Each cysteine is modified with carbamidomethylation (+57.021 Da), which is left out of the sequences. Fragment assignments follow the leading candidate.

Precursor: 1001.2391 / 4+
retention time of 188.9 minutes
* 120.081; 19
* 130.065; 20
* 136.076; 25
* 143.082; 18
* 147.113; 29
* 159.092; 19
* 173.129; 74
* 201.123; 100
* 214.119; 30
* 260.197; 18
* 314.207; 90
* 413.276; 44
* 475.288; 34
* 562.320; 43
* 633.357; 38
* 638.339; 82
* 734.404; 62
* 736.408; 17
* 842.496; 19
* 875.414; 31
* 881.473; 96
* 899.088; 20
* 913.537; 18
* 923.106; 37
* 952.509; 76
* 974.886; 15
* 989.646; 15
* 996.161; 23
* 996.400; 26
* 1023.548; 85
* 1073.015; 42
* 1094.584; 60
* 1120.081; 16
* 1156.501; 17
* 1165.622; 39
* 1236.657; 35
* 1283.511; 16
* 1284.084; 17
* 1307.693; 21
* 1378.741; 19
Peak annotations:
ion	m/z
F immonium	120.08
int(AA)	143.08
y1	147.11
a2	173.13
b2	201.12
int(AAA)	214.12
y2	260.20
b3	314.21
b4	413.28
y4	475.29
y5	562.32
y6	633.36
y7	734.40
b8	842.50
y8	881.47
b9	913.54
y9	952.51
y10	1023.55
y11	1094.58
y12	1165.62
y13	1236.66
y14	1307.69
y15	1378.74
Proposed peptides:
  TVLVTTNLAPHGGDLTEDNMETENAAAAAAAAFTASSQLK - 0.90
Elemental formula: C169H273N47O63S
Explained intensity: 71%
Bonds covered: 19 of 39
Protein's organism: Homo sapiens
Stretches of unproven order: T1-V2, T5-L8, P10-A25, S37-Q38

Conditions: The sample was taken from Homo sapiens. Conditions of this sample: material: cells; strain: 143B.TK- and its rho0 derivative (mixed); method: SILAC labelling, Q Exactive; silac mix: rho0 cells versus parental 143B.TK- cells. Proteolysis was carried out with trypsin. Fragmentation = HCD.